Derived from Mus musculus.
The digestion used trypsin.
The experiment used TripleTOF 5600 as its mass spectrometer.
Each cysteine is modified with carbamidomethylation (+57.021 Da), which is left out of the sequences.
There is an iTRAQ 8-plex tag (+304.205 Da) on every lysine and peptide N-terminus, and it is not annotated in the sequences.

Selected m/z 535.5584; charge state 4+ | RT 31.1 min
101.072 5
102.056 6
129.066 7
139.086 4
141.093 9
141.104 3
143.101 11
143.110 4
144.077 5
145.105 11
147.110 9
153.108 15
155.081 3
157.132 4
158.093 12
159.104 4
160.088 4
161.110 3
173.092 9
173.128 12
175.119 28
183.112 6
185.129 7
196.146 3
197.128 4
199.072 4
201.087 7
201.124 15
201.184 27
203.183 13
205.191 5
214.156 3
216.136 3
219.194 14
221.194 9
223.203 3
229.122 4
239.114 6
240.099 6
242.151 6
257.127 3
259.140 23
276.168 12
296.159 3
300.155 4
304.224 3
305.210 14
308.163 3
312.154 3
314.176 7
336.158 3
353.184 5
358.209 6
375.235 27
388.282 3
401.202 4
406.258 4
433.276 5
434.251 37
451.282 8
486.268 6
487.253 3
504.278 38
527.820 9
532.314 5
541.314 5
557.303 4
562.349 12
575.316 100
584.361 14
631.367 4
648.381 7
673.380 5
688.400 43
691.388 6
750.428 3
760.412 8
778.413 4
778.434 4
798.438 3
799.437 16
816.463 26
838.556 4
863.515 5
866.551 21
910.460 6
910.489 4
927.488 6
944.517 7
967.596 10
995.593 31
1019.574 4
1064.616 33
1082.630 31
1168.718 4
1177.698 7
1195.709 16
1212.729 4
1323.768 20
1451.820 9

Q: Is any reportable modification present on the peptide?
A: No modifications to list.

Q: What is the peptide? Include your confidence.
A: EKESLQQLAEVTR (confident)

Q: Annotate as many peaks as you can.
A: imm Q 101.072 | imm E 102.056 | internal LA-28 157.132 | y1-17 158.093 | internal AE-28 173.092 | internal SL-28 173.128 | y1 175.119 | internal SL-18 183.112 | internal LA 185.129 | internal AE 201.087 | internal SL 201.124 | internal LQ-28 214.156 | internal LQ 242.151 | y2-17 259.140 | y2 276.168 | internal AEV 300.155 | y3-17 358.209 | y3 375.235 | internal AEVT 401.202 | a1 406.258 | b1 434.251 | y4-18 486.268 | y4-17 487.253 | y4 504.278 | y5-18 557.303 | internal KE 562.349 | y5 575.316 | y6 688.400 | y7-18 798.438 | y7-17 799.437 | y7 816.463 | a2 838.556 | b2 866.551 | y8-17 927.488 | y8 944.517 | a3 967.596 | b3 995.593 | b4-18 1064.616 | b4 1082.630 | b5-18 1177.698 | b5 1195.709 | b6 1323.768 | b7 1451.820

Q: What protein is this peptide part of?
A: Glucosidase 2 subunit beta (Prkcsh, O08795), residues 123 to 135.

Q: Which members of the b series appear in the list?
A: b1, b2, b3, b4, b5, b6 and b7.

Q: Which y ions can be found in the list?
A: y1, y2, y3, y4, y5, y6, y7 and y8.